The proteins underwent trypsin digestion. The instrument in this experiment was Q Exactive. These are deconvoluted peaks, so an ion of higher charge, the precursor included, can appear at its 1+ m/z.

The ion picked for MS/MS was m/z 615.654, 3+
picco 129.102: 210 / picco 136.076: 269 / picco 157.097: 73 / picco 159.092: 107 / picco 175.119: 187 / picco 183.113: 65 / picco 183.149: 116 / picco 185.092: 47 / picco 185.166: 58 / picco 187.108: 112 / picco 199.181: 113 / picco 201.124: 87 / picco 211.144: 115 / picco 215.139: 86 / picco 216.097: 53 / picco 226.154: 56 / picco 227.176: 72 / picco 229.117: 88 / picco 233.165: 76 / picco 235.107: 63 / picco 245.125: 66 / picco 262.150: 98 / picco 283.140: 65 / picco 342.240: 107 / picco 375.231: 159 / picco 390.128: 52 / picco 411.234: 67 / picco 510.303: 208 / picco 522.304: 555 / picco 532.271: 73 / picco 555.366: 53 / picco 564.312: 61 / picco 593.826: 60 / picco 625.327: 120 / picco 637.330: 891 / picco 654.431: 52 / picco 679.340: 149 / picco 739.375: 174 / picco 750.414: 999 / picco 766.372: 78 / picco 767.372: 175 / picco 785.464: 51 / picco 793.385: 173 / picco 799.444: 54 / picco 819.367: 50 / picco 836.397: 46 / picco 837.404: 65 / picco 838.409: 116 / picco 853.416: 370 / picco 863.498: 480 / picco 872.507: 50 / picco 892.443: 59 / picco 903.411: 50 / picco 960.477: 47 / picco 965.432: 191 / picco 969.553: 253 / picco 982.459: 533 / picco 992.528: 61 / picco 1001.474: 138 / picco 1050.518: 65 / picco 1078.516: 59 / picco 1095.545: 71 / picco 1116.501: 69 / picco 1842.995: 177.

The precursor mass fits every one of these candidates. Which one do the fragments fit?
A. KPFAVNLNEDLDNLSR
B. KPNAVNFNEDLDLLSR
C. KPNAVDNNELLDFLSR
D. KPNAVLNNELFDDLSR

C, KPNAVDNNELLDFLSR. The b and y ion matches total 4 for A, 6 for B, 16 for C and 6 for D.

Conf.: 99%
Fragment matches: 175.119 -> y1, 183.113 -> int. LS-18, 199.181 -> int. LL-28, 201.124 -> int. LS, 226.154 -> b2, 227.176 -> int. LL, 229.117 -> int. LD, 245.125 -> y2-17, 262.150 -> y2, 283.140 -> int. PNA, 375.231 -> y3, 411.234 -> b4, 510.303 -> b5, 522.304 -> y4, 625.327 -> b6, 637.330 -> y5, 739.375 -> b7, 750.414 -> y6, 836.397 -> b8-17, 853.416 -> b8, 863.498 -> y7, 965.432 -> b9-17, 982.459 -> b9, 992.528 -> y8, 1078.516 -> b10-17, 1095.545 -> b10